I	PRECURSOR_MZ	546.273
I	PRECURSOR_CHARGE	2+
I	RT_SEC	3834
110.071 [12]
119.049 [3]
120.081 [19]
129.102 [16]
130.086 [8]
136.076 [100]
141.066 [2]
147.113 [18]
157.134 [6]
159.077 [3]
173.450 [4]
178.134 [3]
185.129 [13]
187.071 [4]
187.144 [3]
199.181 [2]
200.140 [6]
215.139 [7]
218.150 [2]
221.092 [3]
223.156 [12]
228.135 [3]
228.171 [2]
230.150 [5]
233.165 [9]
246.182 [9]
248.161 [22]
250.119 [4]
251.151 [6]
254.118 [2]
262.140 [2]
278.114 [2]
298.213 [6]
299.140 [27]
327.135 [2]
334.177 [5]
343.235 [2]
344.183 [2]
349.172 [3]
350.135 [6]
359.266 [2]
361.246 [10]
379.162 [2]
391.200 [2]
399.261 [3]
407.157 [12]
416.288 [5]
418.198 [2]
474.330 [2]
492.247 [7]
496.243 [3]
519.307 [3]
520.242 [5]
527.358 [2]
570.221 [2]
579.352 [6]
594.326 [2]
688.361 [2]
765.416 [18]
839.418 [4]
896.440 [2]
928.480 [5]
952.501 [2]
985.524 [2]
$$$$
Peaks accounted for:
y1-H2O 129.102
y1-NH3 130.086
imm. Y 136.076
y1 147.113
GE-CO internal 159.077
GE internal 187.071
YG internal 221.092
y2-H2O 228.171
y2 246.182
a2 299.140
b2 327.135
YGI internal 334.177
YGE internal 350.135
y3 359.266
y4-NH3 399.261
GEYG internal 407.157
y4 416.288
y5 579.352
y7 765.416
y8 928.480
Rank 1: YYGEYGIVK
Match probability: 0.99
Mods: none; Formula: C53H74N10O15; Bonds covered: 7 of 8; Protein: Outer membrane autotransporter barrel domain protein (HMPREF0397_1639, D5REK4); Measured neutral mass: 1090.531 Da; Order taken from the database: G3-E4

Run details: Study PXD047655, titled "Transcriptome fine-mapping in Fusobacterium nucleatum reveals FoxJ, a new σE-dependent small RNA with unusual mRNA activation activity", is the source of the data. The sample comes from Fusobacterium nucleatum subsp. nucleatum ATCC 23726. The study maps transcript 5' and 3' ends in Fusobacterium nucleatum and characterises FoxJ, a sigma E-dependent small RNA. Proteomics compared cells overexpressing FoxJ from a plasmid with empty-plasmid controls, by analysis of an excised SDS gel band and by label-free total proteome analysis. Cleavage enzyme: trypsin. Tandem mass spectra were obtained on Orbitrap Fusion by means of HCD fragmentation.